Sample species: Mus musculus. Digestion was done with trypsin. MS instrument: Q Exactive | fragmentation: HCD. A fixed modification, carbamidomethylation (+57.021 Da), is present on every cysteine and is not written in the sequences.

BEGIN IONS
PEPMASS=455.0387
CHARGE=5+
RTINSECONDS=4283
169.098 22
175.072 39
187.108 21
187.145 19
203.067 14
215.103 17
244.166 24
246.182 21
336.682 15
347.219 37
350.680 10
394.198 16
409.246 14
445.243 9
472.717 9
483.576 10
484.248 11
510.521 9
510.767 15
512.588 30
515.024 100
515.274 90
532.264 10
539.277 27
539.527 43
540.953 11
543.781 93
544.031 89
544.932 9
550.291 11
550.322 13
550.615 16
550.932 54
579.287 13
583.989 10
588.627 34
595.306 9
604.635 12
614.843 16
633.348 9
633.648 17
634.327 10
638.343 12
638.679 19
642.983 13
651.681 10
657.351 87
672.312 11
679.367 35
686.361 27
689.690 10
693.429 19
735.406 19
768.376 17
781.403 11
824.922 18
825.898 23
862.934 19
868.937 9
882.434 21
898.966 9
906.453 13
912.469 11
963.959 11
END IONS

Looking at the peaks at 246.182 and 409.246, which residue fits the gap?
The step is 163.064; tyrosine (Y) has residue mass 163.063 and matches it.

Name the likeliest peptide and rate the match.
VDSGYRVHEELRNHGLYVK (secure, 99%)

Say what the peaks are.
* 246.182 = y2
* 409.246 = y3
* 550.322 = y9²⁺
* 614.843 = y10²⁺
* 679.367 = y11²⁺
* 583.989 = y14³⁺
* 638.343 = y15³⁺
* 657.351 = y16³⁺
* 686.361 = y17³⁺
* 215.103 = b2
* 187.108 = a2
* 638.679 = y15³⁺ M+1

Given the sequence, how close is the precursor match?
The theoretical m/z is 455.0384, which gives an error of +0.7 ppm.